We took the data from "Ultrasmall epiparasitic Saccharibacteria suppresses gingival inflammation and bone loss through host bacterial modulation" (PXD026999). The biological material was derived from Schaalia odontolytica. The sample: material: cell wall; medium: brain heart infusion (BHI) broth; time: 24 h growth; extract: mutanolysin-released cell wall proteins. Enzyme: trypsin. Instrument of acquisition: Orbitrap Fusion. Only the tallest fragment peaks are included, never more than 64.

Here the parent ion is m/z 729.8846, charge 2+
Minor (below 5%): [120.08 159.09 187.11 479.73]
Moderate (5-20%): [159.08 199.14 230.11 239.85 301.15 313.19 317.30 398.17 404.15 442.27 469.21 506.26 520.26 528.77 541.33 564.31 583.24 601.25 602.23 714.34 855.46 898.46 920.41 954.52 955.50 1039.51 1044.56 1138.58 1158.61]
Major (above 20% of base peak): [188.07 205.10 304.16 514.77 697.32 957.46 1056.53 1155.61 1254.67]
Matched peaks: y1 +W 205.10, y2 +V 304.16, y9 1044.56, y10 +N 1158.61, b2 +TG 159.08, b3 +A 230.11, b4 +A 301.15, b7 +NAD 601.25, b8 +I 714.34, b10 +KD 957.46, b11 +V 1056.53, b11^2+ 528.77, b12 +V 1155.61, b13 +V 1254.67, b5-17 398.17, b6-17 469.21, b7-18 583.24, b8-17 697.32, b11-17 1039.51, b11-17^2+ 520.26, b12-17 1138.58, int(VV) 199.14, imm(W) 159.09
Shortlist: {"TGAANADIKDVVVW": "high, 99%"}
Elemental formula: C65H103N17O21; Monoisotopic mass: 1457.7514 Da; Matched intensity: 72%; Bonds covered: 10 of 13